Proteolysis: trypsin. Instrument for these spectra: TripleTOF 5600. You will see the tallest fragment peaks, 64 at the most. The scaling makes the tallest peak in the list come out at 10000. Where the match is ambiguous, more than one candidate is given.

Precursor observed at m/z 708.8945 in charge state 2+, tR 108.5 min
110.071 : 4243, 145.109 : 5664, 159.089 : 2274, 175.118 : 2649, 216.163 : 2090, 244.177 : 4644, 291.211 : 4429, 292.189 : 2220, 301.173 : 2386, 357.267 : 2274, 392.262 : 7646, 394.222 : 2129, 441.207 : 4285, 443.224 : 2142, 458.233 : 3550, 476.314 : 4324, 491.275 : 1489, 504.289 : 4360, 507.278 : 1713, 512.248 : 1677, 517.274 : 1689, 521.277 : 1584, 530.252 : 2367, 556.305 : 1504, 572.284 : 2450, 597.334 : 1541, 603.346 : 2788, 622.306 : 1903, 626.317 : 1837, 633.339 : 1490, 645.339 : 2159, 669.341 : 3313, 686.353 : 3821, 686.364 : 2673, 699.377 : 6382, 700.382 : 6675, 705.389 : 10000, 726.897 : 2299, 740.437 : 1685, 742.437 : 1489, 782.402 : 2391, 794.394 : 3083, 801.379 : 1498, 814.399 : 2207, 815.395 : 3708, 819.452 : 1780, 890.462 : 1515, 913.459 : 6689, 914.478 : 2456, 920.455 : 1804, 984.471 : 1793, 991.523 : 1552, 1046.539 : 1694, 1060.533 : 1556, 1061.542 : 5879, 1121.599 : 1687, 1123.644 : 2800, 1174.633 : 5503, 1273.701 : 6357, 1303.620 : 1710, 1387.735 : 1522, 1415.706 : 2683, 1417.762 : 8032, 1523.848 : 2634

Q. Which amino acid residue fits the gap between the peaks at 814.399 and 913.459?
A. They sit 99.060 apart, and that matches valine (V) (residue mass 99.068).

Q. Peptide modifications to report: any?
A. Yes, this peptide has an iTRAQ 4-plex tag on the N-terminus.

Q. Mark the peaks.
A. 145.109: cleaved tag, 175.118: y1, 244.177: b1, 357.267: b2, 441.207: y4-NH3, 458.233: y4, 699.377: y7, 700.382: precursor-NH3++, 814.399: y8, 913.459: y9, 1060.533: y10

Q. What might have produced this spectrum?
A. (itraq4)-VLFVDGALPGER
ID confidence: very strong, 99%

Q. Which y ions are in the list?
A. y1, y4, y7, y8, y9 and y10.

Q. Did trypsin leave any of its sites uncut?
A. None were missed.